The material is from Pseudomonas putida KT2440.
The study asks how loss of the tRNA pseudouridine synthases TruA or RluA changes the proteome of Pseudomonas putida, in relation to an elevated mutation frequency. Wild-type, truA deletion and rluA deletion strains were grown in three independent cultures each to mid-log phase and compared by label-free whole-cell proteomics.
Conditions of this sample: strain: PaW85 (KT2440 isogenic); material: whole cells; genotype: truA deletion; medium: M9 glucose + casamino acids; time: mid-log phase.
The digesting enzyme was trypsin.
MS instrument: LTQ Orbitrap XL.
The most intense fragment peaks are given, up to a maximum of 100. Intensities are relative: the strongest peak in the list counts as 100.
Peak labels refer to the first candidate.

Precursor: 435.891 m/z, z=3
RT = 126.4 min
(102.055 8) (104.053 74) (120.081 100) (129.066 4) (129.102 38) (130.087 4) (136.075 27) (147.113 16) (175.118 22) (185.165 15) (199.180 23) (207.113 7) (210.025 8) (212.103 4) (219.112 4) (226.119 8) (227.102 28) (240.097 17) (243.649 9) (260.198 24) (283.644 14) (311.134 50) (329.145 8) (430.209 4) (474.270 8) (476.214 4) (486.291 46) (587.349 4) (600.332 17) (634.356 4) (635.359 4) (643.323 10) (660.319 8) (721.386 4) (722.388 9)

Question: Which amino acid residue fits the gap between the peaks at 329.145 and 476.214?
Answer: Spacing 147.069 -> phenylalanine (F), residue mass 147.068.

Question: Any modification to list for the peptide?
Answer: No.

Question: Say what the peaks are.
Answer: [(102.055, "a1"), (104.053, "immonium M"), (120.081, "immonium F"), (129.102, "y1-H2O"), (130.087, "y1-NH3"), (147.113, "y1"), (212.103, "internal NP"), (219.112, "internal AF"), (227.102, "internal PE"), (240.097, "b2-H2O"), (243.649, "y4²⁺"), (260.198, "y2"), (311.134, "b3-H2O"), (329.145, "b3"), (430.209, "precursor-NH3³⁺"), (476.214, "b4"), (486.291, "y4"), (600.332, "y5")]

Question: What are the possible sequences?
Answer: {"EQAFVMNPEIK": 0.90}

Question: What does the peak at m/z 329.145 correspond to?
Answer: The ion b3 accounts for m/z 329.145: the first 3 residues (EQA), charge 1+.

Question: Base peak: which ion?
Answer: What appears at m/z 120.081 is immonium F, namely the immonium ion of phenylalanine.

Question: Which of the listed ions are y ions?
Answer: y1, y2, y4 and y5.